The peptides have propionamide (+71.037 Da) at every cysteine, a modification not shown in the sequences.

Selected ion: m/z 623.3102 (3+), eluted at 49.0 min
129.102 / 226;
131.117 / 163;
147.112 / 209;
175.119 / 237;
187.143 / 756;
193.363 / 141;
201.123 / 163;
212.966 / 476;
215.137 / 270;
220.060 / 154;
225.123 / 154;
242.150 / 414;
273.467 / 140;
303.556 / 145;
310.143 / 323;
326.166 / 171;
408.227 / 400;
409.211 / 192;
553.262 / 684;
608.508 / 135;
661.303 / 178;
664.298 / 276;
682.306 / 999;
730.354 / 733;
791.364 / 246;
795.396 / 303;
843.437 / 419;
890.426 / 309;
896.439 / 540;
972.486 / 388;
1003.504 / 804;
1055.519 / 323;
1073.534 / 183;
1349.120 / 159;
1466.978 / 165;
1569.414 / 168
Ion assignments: y1 +K at 147.112, y2 +M[+31.9898] at 310.143, y3 +V at 409.211, y5 +GS at 553.262, y6 +E at 682.306, y7 +I at 795.396, y8 +T at 896.439, b2 +TI at 215.137, b6 at 730.354, b7 +I at 843.437, b8 +E at 972.486, b9 +T at 1073.534, y1-H2O at 129.102, y6-H2O at 664.298, b9-H2O at 1055.519, a2 at 187.143
Top hit: TIRPM[+15.9949]DIETIEGSVM[+31.9898]K
Match confidence: 90%
Elemental formula: C77H134N20O29S2
Matched intensity: 58%
Bond coverage: 10 of 15
Source protein: Pyruvate dehydrogenase E1 component subunit beta, mitochondrial (PDHB, P11966)
Location: 270-285
Taxon: Bos taurus

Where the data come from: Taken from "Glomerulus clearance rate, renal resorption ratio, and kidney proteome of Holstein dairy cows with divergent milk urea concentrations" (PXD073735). The biological source of the sample is Bos taurus. Recorded for this sample: strain: German Holstein; material: kidney cortex and medulla; medium: total mixed ration, 15% crude protein. The digest was prepared with trypsin. Run on Q Exactive HF.